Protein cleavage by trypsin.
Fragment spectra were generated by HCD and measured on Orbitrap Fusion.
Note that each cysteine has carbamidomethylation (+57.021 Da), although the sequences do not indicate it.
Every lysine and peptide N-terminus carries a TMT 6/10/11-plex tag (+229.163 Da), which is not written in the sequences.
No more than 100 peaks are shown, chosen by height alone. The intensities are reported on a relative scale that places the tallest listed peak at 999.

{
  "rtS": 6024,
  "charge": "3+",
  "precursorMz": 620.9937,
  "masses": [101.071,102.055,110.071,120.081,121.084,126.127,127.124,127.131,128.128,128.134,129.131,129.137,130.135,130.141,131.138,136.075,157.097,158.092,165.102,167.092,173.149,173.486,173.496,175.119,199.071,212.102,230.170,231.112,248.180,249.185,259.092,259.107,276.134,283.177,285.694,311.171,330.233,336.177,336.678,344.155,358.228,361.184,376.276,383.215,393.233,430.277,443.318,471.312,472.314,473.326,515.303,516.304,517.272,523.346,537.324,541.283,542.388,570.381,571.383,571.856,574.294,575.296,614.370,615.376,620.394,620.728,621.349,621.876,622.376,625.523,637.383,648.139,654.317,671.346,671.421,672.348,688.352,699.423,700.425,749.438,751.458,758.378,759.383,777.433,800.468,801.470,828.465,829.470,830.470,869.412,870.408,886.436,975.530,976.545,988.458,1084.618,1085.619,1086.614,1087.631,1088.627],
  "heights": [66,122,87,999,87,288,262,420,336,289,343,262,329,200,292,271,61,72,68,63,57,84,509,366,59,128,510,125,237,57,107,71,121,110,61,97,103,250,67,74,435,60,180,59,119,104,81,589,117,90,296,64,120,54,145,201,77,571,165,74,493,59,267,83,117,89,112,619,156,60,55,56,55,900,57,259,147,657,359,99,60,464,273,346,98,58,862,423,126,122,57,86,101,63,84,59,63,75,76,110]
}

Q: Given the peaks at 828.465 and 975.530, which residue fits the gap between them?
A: The spacing comes out at 147.065. That corresponds to phenylalanine (F), residue mass 147.068.

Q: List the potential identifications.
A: QLVEEFQSPGGVGER
Confidence: very strong

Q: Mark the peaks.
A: 120.08 imm. F; 671.35 y7; 828.47 b5; 699.42 b4; 471.31 b2; 570.38 b3; 230.17 tag ion; 574.29 y6; 758.38 y8; 358.23 b1; 829.47 b5 isotope; 127.13 reporter; 175.12 y1; 700.43 b4 isotope; 129.13 reporter; 128.13 reporter; 130.14 reporter; 131.14 reporter; 128.13 reporter; 126.13 reporter; 129.14 reporter; 127.12 reporter; 672.35 y7 isotope; 336.18 y7++; 130.14 reporter; 571.38 b3 isotope; 212.10 int PGG; 830.47 b5 2nd isotope; 869.41 y9-NH3; 102.06 imm. E; 276.13 int FQ; 517.27 y5; 472.31 b2 isotope; 259.09 int EE; 330.23 a1; 975.53 b6; 800.47 a5; 311.17 int PGGV; 121.08 imm. F isotope; 886.44 y9; 443.32 a2; 542.39 a3; 344.16 y3-NH3; 158.09 y1-NH3; 336.68 y7++ isotope; 101.07 imm. Q; 157.10 int GV; 361.18 y3; 575.30 y6 isotope; 801.47 a5 isotope; 870.41 y9-NH3 isotope; 654.32 y7-NH3
Another precursor seems to contribute: LGDVYVNDAFGTAHR (3+, m/z 621.99): 383.22 y3; 515.30 b3; 541.28 y5; 614.37 b4; 688.35 y6; 759.38 y7; 777.43 b5; 988.46 y9